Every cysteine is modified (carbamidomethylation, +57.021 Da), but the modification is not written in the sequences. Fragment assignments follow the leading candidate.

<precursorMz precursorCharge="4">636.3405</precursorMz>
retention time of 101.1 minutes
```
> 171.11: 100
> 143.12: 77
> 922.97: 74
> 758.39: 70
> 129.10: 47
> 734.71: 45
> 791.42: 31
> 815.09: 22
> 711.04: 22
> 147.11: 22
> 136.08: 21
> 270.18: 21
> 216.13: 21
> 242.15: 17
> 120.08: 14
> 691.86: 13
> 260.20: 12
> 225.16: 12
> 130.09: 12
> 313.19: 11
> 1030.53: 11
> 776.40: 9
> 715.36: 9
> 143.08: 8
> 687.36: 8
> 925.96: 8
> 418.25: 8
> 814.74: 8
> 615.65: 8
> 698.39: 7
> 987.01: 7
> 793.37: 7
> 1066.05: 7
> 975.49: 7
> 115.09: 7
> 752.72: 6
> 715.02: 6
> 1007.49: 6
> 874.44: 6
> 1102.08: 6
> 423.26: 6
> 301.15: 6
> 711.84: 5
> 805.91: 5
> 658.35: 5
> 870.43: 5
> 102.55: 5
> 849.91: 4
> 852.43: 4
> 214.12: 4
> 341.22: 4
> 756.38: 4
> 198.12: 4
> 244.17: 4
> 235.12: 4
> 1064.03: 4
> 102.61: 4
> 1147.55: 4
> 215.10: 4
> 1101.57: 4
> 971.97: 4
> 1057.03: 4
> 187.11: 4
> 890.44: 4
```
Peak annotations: [(115.09, "internal AA-CO"), (120.08, "imm(F)"), (129.10, "y1-H2O"), (130.09, "y1-NH3"), (136.08, "imm(Y)"), (143.08, "internal AA"), (143.12, "a2"), (147.11, "y1"), (171.11, "b2"), (198.12, "internal SK-H2O"), (214.12, "internal AAA"), (216.13, "internal SK"), (235.12, "internal PH"), (242.15, "internal AVA"), (260.20, "y2"), (270.18, "b3"), (301.15, "internal AAAS"), (313.19, "internal SKP"), (341.22, "b4"), (423.26, "y3"), (658.35, "b19^3"), (687.36, "y17^3"), (691.86, "y11^2"), (698.39, "y5"), (711.04, "y18^3"), (734.71, "y19^3"), (756.38, "y12^2"), (758.39, "y20^3"), (791.42, "y21^3"), (805.91, "y13^2"), (815.09, "y22^3"), (852.43, "y7-H2O"), (870.43, "y7"), (874.44, "y14^2"), (987.01, "b19^2"), (1030.53, "y17^2"), (1066.05, "y18^2"), (1101.57, "y19^2"), (1102.08, "y19^2 iso1")]
Proposed peptides: {"VAVAAASKPHVEIRQDGDQFYIK": 0.99}
Formula: C114H180N32O34; Calculated monoisotopic mass: 2541.3340 Da; Error: -0.4 ppm; Share of listed intensity explained: 76%; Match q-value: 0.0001; Protein's organism: Homo sapiens; Measured neutral mass: 2541.333 Da

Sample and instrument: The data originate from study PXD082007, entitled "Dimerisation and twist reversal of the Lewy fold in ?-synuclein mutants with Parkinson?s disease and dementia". This one is from Homo sapiens. Conditions of this sample: material: brain; extract: sarkosyl-insoluble fraction; method: label-free LC-MS/MS, Q Exactive Plus. For digestion, trypsin was used. The peptide ions were fragmented by HCD.